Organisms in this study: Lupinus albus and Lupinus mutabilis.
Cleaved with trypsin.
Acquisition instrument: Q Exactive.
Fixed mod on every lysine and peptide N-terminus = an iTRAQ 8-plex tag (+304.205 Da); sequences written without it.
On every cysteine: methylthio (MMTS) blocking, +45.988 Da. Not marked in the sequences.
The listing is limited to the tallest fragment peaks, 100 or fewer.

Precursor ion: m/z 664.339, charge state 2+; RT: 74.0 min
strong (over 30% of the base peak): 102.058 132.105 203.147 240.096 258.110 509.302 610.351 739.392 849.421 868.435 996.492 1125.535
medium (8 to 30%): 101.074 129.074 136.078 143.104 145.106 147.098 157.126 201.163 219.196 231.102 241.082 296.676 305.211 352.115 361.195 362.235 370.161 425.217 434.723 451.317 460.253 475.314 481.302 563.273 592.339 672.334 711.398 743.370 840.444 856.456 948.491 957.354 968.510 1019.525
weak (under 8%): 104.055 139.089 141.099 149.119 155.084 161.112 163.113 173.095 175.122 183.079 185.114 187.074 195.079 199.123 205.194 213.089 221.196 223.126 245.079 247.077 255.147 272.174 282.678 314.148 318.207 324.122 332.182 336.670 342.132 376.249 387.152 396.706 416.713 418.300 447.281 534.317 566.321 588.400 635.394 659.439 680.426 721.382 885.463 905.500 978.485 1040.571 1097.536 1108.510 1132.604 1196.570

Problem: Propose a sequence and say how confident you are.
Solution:
1) GFTEEQEAL - very high

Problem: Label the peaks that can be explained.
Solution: 332.18 y3; 362.24 b1; 509.30 b2; 610.35 b3; 739.39 b4; 868.44 b5; 996.49 b6; 1125.54 b7; 1196.57 b8; 592.34 b3-H2O; 721.38 b4-H2O; 978.49 b6-H2O; 1108.51 b7-NH3; 481.30 a2; 711.40 a4; 840.44 a5; 1097.54 a7; 387.15 internal-EEQ; 305.21 whole tag

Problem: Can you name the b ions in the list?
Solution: b1, b2, b3, b4, b5, b6, b7 and b8.

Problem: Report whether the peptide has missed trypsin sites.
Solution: Count: 0.

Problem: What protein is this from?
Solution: Globin domain-containing protein (LLUT_LOCUS30272, A0AAV1Y5E2, Lupinus luteus), residues 8 to 16.

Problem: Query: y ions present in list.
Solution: y3.